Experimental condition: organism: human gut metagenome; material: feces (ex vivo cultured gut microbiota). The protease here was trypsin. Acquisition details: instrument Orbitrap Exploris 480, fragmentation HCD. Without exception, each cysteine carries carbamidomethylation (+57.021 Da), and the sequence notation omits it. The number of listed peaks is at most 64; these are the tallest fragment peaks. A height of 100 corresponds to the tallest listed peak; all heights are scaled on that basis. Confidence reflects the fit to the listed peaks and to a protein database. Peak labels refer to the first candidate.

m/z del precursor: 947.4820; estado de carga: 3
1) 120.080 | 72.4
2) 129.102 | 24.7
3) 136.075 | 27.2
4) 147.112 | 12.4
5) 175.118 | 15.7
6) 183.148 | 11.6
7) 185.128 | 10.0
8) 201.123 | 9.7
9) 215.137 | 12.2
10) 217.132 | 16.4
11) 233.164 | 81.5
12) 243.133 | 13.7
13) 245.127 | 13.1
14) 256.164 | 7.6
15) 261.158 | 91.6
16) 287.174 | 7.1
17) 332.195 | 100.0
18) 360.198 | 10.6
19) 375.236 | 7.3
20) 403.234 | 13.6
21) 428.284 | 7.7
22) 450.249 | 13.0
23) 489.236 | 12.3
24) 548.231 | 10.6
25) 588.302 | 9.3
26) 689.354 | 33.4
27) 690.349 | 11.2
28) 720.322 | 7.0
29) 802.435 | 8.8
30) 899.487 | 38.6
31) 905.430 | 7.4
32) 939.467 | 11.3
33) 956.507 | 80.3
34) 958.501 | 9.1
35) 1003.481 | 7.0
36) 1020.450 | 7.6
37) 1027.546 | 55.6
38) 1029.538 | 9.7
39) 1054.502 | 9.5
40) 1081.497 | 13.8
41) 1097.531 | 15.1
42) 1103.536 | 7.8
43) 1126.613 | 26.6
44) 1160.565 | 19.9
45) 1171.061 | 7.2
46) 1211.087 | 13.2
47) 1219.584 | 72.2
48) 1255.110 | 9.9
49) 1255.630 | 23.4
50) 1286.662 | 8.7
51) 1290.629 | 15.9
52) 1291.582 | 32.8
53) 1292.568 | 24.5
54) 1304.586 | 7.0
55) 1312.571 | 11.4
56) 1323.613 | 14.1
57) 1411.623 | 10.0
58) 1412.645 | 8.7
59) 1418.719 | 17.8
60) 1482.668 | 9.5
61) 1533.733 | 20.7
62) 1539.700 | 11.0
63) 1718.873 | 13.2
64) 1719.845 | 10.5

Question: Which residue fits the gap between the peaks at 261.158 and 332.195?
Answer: The residue mass of alanine (A) is 71.037, which matches the gap of 71.037.

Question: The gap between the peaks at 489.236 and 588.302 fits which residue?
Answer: A gap of 99.066 fits valine (V), residue mass 99.068.

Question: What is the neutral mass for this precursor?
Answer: Neutral mass = 3 × (m/z − 1.00728) = 2839.424 Da.

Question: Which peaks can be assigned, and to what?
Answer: 175.118 y1 | 360.198 y3 | 489.236 y4 | 245.127 y4^2 | 588.302 y5 | 689.354 y6 | 802.435 y7 | 899.487 y8 | 450.249 y8^2 | 956.507 y9 | 1027.546 y10 | 1126.613 y11 | 1418.719 y13 | 1533.733 y14 | 1718.873 y16 | 1003.481 y19^2 | 1097.531 y21^2 | 1171.061 y22^2 | 1219.584 y23^2 | 1255.110 y24^2 | 1290.629 y25^2 | 261.158 b2 | 332.195 b3 | 403.234 b4 | 939.467 y9-NH3 | 1211.087 y23-NH3^2 | 233.164 a2 | 375.236 a4 | 185.128 int(LA) | 201.123 int(TV) | 215.137 int(IT) | 256.164 int(LAA) | 548.231 int(PFSTD) | 120.080 Imm-F | 136.075 Imm-Y

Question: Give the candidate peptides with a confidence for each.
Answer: FLAAPFSTDTAGKDYEVAGPITVENAR [0.90]